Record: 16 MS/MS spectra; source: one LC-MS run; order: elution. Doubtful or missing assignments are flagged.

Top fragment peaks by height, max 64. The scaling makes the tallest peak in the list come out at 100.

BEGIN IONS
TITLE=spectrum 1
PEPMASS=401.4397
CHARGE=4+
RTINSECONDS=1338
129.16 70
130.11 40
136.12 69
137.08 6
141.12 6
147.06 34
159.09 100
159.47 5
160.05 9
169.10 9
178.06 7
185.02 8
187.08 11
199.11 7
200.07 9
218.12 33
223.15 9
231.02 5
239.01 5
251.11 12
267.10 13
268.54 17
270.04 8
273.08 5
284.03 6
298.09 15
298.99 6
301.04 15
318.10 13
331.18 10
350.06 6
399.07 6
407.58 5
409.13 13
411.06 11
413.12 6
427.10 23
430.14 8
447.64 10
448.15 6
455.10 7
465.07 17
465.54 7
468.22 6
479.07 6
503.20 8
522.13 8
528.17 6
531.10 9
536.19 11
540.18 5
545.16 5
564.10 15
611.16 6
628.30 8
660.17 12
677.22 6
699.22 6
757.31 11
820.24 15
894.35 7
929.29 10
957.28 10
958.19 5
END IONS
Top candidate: KSVDDYHEC[Carbamidomethyl]HLAK picked at isotope +1
Est. probability: 0.99
Peak assignments:
mz,ion
147.06,y(1)
218.12,y(2)
331.18,y(3)
468.22,y(4)
628.30,y(5)
757.31,y(6)
894.35,y(7)
447.64,y(7) 2+
430.14,b(4)
545.16,b(5)
273.08,b(5) 2+
129.16,y(1)-H2O
200.07,y(2)-H2O
611.16,y(5)-NH3
199.11,b(2)-NH3
298.09,b(3)-NH3
413.12,b(4)-NH3
528.17,b(5)-NH3
136.12,Y immonium

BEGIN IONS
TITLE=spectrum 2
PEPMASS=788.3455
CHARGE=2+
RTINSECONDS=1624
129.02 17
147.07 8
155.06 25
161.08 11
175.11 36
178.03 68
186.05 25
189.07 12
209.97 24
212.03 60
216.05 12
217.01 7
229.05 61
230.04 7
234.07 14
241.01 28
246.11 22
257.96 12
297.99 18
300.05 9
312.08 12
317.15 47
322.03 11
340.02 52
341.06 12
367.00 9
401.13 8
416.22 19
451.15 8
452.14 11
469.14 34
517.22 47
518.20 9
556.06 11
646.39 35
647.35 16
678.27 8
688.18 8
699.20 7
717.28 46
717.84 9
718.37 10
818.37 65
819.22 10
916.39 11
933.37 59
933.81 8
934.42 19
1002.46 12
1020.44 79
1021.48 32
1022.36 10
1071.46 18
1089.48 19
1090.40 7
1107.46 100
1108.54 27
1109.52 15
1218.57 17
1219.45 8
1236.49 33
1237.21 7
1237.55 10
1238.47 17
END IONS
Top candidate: GD[Dehydrated]GQESSDTAETVAAR
Est. probability: 0.85
Could also be: something else 0.15
Peak assignments:
mz,ion
175.11,y(1)
246.11,y(2)
317.15,y(3)
416.22,y(4)
517.22,y(5)
646.39,y(6)
717.28,y(7)
818.37,y(8)
933.37,y(9)
1020.44,y(10)
1107.46,y(11)
1236.49,y(12)
155.06,b(2)
212.03,b(3)
340.02,b(4)
469.14,b(5)
556.06,b(6)
229.05,y(2)-NH3
300.05,y(3)-NH3
699.20,y(7)-H2O
916.39,y(9)-NH3
1002.46,y(10)-H2O
1089.48,y(11)-H2O
1218.57,y(12)-H2O
322.03,b(4)-H2O
451.15,b(5)-H2O
452.14,b(5)-NH3
312.08,a(4)
518.20,y(5) M+1
647.35,y(6) M+1
819.22,y(8) M+1
1021.48,y(10) M+1
1108.54,y(11) M+1

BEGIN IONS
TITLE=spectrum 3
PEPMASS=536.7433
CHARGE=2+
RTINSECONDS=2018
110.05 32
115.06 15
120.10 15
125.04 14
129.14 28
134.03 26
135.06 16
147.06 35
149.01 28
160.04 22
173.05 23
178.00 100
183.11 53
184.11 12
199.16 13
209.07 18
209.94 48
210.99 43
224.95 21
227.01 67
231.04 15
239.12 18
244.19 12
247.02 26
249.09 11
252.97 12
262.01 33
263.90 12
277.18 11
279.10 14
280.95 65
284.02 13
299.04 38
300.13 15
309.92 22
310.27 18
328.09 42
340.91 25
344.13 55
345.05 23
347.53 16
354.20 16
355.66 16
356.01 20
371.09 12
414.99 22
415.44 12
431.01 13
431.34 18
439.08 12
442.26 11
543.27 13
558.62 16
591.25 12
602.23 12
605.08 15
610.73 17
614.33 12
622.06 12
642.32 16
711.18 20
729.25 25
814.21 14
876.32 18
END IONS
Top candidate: GGPETEASPLD
Est. probability: 0.90
Peak assignments:
mz,ion
134.03,y(1)
247.02,y(2)
344.13,y(3)
115.06,b(2)
442.26,b(5)
642.32,b(7)
729.25,b(8)
711.18,b(8)-H2O

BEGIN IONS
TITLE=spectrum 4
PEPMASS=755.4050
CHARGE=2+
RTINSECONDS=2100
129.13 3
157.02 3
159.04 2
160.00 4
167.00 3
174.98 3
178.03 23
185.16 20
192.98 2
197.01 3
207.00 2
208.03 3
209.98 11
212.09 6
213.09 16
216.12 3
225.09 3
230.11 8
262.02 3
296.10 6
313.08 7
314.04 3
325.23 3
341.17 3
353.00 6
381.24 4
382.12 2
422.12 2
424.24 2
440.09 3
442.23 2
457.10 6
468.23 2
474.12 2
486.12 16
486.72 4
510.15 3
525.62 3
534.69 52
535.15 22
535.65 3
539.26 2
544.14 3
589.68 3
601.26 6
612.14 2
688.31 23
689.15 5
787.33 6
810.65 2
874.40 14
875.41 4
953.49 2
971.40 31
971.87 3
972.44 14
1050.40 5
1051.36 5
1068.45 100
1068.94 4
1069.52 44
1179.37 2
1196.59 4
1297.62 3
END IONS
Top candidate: VLTQPPSVSGSPGQR
Est. probability: 0.99
Peak assignments:
mz,ion
174.98,y(1)
457.10,y(4)
544.14,y(5)
601.26,y(6)
688.31,y(7)
787.33,y(8)
874.40,y(9)
971.40,y(10)
486.12,y(10) 2+
1068.45,y(11)
534.69,y(11) 2+
1196.59,y(12)
1297.62,y(13)
213.09,b(2)
442.23,b(4)
539.26,b(5)
157.02,y(1)-H2O
440.09,y(4)-NH3
953.49,y(10)-H2O
1050.40,y(11)-H2O
296.10,b(3)-H2O
424.24,b(4)-H2O
185.16,a(2)
689.15,y(7) M+1
875.41,y(9) M+1

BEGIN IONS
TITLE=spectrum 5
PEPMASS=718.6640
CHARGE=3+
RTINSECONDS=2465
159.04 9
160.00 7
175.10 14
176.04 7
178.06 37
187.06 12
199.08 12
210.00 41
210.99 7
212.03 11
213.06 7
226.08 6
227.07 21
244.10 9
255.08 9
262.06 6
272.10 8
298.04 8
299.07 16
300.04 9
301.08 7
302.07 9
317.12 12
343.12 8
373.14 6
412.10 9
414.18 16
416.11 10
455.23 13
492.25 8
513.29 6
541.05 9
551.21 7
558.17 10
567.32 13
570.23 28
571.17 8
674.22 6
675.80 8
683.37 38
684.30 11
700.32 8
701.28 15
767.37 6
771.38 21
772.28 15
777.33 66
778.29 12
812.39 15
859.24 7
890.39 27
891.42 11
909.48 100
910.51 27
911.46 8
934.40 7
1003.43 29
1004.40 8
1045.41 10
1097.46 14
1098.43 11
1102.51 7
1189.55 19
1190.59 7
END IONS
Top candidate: QDGQEGEDADAQPELGVAAPR picked at isotope +1
Est. probability: 0.99
Peak assignments:
mz,ion
175.10,y(1)
272.10,y(2)
343.12,y(3)
414.18,y(4)
513.29,y(5)
570.23,y(6)
683.37,y(7)
812.39,y(8)
909.48,y(9)
455.23,y(9) 2+
244.10,b(2)
301.08,b(3)
558.17,b(5)
859.24,b(8)
1045.41,b(10)
255.08,y(2)-NH3
226.08,b(2)-H2O
227.07,b(2)-NH3
412.10,b(4)-NH3
541.05,b(5)-NH3
571.17,y(6) M+1
684.30,y(7) M+1
910.51,y(9) M+1

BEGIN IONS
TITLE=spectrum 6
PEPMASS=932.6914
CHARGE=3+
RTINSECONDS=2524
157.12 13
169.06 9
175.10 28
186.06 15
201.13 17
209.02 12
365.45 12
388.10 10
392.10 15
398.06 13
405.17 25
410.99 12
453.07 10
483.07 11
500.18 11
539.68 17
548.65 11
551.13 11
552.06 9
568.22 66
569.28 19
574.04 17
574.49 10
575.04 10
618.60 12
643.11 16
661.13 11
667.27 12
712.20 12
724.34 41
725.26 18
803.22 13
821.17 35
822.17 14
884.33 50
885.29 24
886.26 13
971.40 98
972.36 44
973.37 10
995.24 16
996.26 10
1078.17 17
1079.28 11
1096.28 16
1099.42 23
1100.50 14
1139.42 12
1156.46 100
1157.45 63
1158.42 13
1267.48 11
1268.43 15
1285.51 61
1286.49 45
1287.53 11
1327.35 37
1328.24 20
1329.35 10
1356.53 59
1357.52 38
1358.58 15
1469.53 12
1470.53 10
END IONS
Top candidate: unidentified

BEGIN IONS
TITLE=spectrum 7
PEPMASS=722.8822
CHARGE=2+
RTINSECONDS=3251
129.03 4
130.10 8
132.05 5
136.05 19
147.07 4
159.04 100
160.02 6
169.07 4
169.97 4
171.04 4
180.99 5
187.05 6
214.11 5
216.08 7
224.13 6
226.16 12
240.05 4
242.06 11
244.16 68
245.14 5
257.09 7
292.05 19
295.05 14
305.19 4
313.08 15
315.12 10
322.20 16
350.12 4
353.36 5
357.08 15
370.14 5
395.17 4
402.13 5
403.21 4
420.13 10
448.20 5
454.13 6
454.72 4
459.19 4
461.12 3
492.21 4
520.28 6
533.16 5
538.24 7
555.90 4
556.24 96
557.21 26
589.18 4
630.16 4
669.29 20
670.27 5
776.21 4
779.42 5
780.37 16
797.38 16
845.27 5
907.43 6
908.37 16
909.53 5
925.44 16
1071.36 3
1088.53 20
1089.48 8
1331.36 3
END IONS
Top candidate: VSWFQQLPGSAPK
Est. probability: 0.99
Peak assignments:
mz,ion
147.07,y(1)
244.16,y(2)
315.12,y(3)
402.13,y(4)
459.19,y(5)
556.24,y(6)
669.29,y(7)
797.38,y(8)
925.44,y(9)
187.05,b(2)
520.28,b(4)
776.21,b(6)
129.03,y(1)-H2O
130.10,y(1)-NH3
226.16,y(2)-H2O
538.24,y(6)-H2O
779.42,y(8)-H2O
780.37,y(8)-NH3
907.43,y(9)-H2O
908.37,y(9)-NH3
169.07,b(2)-H2O
630.16,b(5)-H2O
492.21,a(4)
557.21,y(6) M+1
670.27,y(7) M+1
909.53,y(9)-NH3 M+1

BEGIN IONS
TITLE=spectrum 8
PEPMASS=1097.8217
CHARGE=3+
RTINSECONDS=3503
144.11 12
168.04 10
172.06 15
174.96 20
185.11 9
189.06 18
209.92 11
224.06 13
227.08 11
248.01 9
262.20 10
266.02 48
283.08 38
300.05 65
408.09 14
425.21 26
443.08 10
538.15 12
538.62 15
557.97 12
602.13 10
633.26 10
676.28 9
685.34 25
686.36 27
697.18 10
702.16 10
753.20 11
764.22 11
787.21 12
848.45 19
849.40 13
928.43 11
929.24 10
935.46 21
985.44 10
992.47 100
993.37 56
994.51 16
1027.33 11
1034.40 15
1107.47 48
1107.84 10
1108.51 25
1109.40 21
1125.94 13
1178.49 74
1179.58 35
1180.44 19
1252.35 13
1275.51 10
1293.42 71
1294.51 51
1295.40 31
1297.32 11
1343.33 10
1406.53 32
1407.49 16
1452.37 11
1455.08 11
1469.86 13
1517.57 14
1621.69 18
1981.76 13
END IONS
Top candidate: DEQ[Deamidated]PESEDKYHTTPPQLDADGSYFLYSR picked at isotope +2
Est. probability: 0.55
Could also be: DEQPESEDKYHTTPPQ[Deamidated]LDADGSYFLYSR picked at isotope +2 0.30; DEQPESEDKYHTTPPQLDADGSYFLYSR picked at isotope +3 0.05
Peak assignments, assuming the first:
mz,ion
174.96,y(1)
262.20,y(2)
425.21,y(3)
538.15,y(4)
685.34,y(5)
848.45,y(6)
935.46,y(7)
992.47,y(8)
1107.47,y(9)
1178.49,y(10)
1293.42,y(11)
1406.53,y(12)
1034.40,y(18) 2+
787.21,y(20) 3+
1275.51,y(11)-H2O
1517.57,y(13)-NH3
227.08,b(2)-H2O
849.40,y(6) M+1
993.37,y(8) M+1
1179.58,y(10) M+1
1294.51,y(11) M+1
1407.49,y(12) M+1

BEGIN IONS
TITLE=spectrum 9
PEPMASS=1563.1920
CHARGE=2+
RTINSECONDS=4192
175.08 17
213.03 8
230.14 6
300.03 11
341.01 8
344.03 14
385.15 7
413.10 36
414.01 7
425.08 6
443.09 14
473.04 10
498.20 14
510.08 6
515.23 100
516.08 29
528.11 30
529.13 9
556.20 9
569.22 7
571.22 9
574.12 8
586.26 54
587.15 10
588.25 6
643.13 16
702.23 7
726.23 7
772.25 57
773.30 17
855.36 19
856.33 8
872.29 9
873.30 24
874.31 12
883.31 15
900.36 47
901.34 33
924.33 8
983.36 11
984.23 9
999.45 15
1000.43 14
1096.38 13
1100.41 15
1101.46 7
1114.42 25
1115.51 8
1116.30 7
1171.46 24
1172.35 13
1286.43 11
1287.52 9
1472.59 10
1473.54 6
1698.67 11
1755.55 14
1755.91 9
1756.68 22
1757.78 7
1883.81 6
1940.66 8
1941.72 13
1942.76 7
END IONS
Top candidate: C[Pyro-carbamidomethyl]GVLDDETQLAGGAGPEGEDATVQWAPQDR
Est. probability: 0.70
Could also be: something else 0.30
Peak assignments:
mz,ion
175.08,y(1)
515.23,y(4)
586.26,y(5)
900.36,y(7)
999.45,y(8)
1100.41,y(9)
1171.46,y(10)
1286.43,y(11)
1472.59,y(13)
1698.67,y(15)
1755.91,y(16)
1883.81,y(18)
1940.66,y(19)
300.03,b(3)
413.10,b(4)
528.11,b(5)
643.13,b(6)
873.30,b(8)
1114.42,b(10)
498.20,y(4)-NH3
569.22,y(5)-NH3
883.31,y(7)-NH3
510.08,b(5)-H2O
855.36,b(8)-H2O
983.36,b(9)-H2O
1096.38,b(10)-H2O
385.15,a(4)
772.25,b(7) or y(6)
414.01,b(4) M+1
516.08,y(4) M+1
529.13,b(5) M+1
587.15,y(5) M+1
856.33,b(8)-H2O M+1
874.31,b(8) M+1
901.34,y(7) M+1
1101.46,y(9) M+1
1115.51,b(10) M+1
1172.35,y(10) M+1
1287.52,y(11) M+1
1473.54,y(13) M+1

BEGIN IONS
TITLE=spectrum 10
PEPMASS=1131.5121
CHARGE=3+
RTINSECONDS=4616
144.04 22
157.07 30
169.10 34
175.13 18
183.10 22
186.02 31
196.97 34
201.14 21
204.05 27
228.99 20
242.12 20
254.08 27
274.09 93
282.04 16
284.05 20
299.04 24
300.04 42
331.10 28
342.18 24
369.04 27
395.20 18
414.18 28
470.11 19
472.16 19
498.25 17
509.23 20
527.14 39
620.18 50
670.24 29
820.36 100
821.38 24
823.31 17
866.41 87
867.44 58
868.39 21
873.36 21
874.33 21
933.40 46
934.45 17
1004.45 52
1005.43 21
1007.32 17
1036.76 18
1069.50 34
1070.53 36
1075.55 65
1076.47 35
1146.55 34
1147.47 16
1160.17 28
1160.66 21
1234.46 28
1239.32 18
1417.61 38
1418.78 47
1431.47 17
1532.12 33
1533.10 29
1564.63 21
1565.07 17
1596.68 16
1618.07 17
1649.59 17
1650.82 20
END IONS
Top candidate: SDPVGDLAHC[Carbamidomethyl]FYSGTVN[Ammonia-loss]GDPSSAAALSLC[Carbamidomethyl]EGVR
Est. probability: 0.35
Could also be: something else 0.65
Peak assignments:
mz,ion
175.13,y(1)
274.09,y(2)
331.10,y(3)
620.18,y(5)
820.36,y(7)
933.40,y(8)
1004.45,y(9)
1075.55,y(10)
1146.55,y(11)
1417.61,y(14)
300.04,b(3)
527.14,b(10) 2+
1036.76,b(20) 2+
1532.12,b(30) 2+
157.07,y(1)-H2O
282.04,b(3)-H2O
1431.47,b(13)-H2O
821.38,y(7) M+1
934.45,y(8) M+1
1005.43,y(9) M+1
1076.47,y(10) M+1
1147.47,y(11) M+1

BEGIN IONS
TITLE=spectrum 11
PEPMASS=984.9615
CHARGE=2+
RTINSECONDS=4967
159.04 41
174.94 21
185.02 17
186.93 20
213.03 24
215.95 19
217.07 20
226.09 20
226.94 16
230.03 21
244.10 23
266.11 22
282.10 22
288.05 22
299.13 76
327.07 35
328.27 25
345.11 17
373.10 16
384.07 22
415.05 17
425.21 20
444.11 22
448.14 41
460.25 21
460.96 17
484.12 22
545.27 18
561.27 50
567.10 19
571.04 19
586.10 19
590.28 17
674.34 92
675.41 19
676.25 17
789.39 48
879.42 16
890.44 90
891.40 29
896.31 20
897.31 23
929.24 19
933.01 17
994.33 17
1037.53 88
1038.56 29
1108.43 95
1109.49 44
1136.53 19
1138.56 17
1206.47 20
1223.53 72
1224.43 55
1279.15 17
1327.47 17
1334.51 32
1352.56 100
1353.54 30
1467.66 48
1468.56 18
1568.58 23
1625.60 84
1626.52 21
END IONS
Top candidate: RWGTDEDAFTDILC[Carbamidomethyl]LR picked at isotope +1
Est. probability: 0.90
Peak assignments:
mz,ion
174.94,y(1)
288.05,y(2)
448.14,y(3)
561.27,y(4)
674.34,y(5)
789.39,y(6)
890.44,y(7)
1037.53,y(8)
1108.43,y(9)
1223.53,y(10)
1352.56,y(11)
1467.66,y(12)
1568.58,y(13)
1625.60,y(14)
590.28,b(10) 2+
1206.47,y(10)-NH3
484.12,b(4)-NH3
897.31,b(15) 2+ or y(15)-H2O 2+
159.04,W immonium
675.41,y(5) M+1
891.40,y(7) M+1
1038.56,y(8) M+1
1109.49,y(9) M+1
1224.43,y(10) M+1
1353.54,y(11) M+1
1468.56,y(12) M+1
1626.52,y(14) M+1

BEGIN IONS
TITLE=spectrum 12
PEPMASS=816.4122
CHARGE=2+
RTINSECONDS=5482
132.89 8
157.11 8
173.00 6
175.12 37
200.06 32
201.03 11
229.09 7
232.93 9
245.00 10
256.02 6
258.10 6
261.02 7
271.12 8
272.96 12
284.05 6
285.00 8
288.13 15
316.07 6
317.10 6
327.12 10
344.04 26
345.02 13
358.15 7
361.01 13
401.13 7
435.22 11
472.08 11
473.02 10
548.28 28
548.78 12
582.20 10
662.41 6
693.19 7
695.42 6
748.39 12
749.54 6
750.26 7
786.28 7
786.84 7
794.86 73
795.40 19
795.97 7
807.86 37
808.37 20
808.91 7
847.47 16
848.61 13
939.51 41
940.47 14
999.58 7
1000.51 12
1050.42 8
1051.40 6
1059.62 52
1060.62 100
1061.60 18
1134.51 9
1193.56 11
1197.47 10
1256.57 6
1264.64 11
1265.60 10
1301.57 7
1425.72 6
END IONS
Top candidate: [Carbamyl]-FC[Carbamidomethyl]ADRPFLFFIR
Est. probability: 0.85
Could also be: something else 0.15
Peak assignments:
mz,ion
175.12,y(1)
288.13,y(2)
435.22,y(3)
582.20,y(4)
695.42,y(5)
939.51,y(7)
548.28,y(8) 2+
693.19,b(5)
1050.42,b(8)
1197.47,b(9)
157.11,y(1)-H2O
271.12,y(2)-NH3
1193.56,y(9)-NH3
1264.64,y(10)-NH3
807.86,prec-H2O 2+
808.37,prec-NH3 2+
940.47,y(7) M+1
1051.40,b(8) M+1
1265.60,y(10)-NH3 M+1

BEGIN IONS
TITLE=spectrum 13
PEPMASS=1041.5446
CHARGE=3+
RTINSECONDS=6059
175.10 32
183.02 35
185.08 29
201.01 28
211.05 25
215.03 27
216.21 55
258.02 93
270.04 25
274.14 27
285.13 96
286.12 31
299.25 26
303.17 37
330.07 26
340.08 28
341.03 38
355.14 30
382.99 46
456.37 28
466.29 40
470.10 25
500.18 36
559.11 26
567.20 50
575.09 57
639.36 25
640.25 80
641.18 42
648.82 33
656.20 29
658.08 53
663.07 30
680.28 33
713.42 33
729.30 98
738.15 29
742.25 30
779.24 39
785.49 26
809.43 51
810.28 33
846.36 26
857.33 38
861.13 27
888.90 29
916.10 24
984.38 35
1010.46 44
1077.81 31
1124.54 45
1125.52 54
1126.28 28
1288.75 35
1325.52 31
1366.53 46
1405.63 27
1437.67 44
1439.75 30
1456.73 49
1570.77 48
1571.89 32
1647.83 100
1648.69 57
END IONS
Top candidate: [Carbamyl]-DVTDTTALITWSKPLAEIDSIELTYGVK
Est. probability: 0.30
Could also be: something else 0.70
Peak assignments:
mz,ion
303.17,y(3)
466.29,y(4)
567.20,y(5)
680.28,y(6)
809.43,y(7)
1124.54,y(10)
1366.53,y(12)
1437.67,y(13)
1647.83,y(15)
888.90,y(16) 2+
1325.52,y(24) 2+
258.02,b(2)
575.09,b(5)
738.15,b(13) 2+
285.13,y(3)-H2O
810.28,y(7) M+1
1648.69,y(15) M+1

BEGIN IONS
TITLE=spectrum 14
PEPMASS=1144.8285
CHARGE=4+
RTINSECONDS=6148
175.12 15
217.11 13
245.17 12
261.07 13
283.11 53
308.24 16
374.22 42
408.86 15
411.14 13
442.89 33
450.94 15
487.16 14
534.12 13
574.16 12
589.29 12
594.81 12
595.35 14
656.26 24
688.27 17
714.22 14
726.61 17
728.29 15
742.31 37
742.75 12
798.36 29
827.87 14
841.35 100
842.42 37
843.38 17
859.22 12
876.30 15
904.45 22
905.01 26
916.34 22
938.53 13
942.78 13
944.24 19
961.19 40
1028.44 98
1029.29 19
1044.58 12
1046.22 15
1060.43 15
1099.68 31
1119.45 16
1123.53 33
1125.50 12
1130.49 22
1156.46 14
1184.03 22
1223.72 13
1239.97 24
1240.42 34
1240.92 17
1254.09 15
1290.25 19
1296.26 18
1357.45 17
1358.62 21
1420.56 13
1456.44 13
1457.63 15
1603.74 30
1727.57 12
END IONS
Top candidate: VRTDAFMPGQSFELRFLVLEN[Deamidated]EYQVFVNSKPIC[Carbamidomethyl]QFAHR picked at isotope +2
Est. probability: 0.35
Could also be: VRTDAFMPGQSFELRFLVLENEYQVFVN[Deamidated]SKPIC[Carbamidomethyl]QFAHR picked at isotope +2 0.30; VRTDAFMPGQSFELRFLVLENEYQ[Deamidated]VFVNSKPIC[Carbamidomethyl]QFAHR picked at isotope +2 0.10; VRTDAFMPGQSFELRFLVLENEYQVFVNSKPIC[Carbamidomethyl]QFAHR picked at isotope +3 0.05; something else 0.20
Peak assignments, assuming the first:
mz,ion
175.12,y(1)
1028.44,y(8)
1156.46,y(9)
1357.45,y(11)
1603.74,y(13)
1119.45,y(18) 2+
1184.03,y(19) 2+
1240.42,y(20) 2+
1290.25,y(21) 2+
1420.56,y(23) 2+
411.14,b(7) 2+
1727.57,y(28)-H2O 2+
1029.29,y(8) M+1

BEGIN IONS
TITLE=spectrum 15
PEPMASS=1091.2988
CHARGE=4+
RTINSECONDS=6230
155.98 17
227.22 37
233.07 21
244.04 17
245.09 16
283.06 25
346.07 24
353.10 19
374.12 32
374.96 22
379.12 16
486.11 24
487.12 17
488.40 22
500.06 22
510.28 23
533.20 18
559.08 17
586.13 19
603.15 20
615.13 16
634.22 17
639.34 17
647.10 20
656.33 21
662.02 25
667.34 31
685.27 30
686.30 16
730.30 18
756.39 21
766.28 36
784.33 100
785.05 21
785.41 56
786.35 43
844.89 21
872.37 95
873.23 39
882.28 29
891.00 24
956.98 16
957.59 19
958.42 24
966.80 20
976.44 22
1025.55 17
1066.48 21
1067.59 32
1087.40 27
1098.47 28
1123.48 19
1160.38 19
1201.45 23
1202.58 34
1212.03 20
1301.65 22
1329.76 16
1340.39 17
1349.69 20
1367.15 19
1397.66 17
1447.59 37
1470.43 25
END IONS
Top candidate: LHTDAFVPGQPFELQFLVLENEYQVFVNSKPIC[Carbamidomethyl]QFAH
Est. probability: 0.90
Peak assignments:
mz,ion
155.98,y(1)
227.22,y(2)
374.12,y(3)
662.02,y(5)
872.37,y(7)
1087.40,y(9)
1201.45,y(10)
1447.59,y(12)
1212.03,y(20) 2+
1067.59,y(26) 3+
685.27,b(6)
784.33,b(7)
1066.48,b(10)
1202.58,y(20)-H2O 2+
233.07,b(2)-H2O
667.34,b(6)-H2O
766.28,b(7)-H2O
756.39,a(7)
686.30,b(6) M+1
873.23,y(7) M+1

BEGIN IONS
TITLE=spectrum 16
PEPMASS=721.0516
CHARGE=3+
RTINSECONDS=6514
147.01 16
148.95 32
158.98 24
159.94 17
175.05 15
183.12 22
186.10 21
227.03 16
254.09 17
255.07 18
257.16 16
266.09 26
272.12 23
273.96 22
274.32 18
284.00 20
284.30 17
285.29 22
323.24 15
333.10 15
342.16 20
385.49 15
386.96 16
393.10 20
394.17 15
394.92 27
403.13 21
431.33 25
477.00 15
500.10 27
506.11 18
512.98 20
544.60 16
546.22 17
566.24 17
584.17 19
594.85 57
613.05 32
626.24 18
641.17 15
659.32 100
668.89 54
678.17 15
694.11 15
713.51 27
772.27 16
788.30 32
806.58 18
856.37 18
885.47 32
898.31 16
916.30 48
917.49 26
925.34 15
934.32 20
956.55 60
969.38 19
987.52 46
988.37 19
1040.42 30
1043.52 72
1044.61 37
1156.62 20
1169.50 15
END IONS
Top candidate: M[Oxidation]SGSKLE[Carbamidomethyl]QAISALIDLFHK
Est. probability: 0.55
Could also be: M[Oxidation]SGSK[Carbamidomethyl]LEQAISALIDLFHK 0.15; something else 0.30
Peak assignments, assuming the first:
mz,ion
147.01,y(1)
284.00,y(2)
431.33,y(3)
659.32,y(5)
772.27,y(6)
885.47,y(7)
956.55,y(8)
1043.52,y(9)
1156.62,y(10)
254.09,b(5) 2+
934.32,b(8)
266.09,y(2)-H2O
788.30,b(7)-H2O
916.30,b(8)-H2O
917.49,b(8)-H2O M+1
1044.61,y(9) M+1

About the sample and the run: The proteins had been digested by trypsin. Fragmentation technique: HCD. Low-resolution MS/MS; allow 0.5 m/z on fragment masses.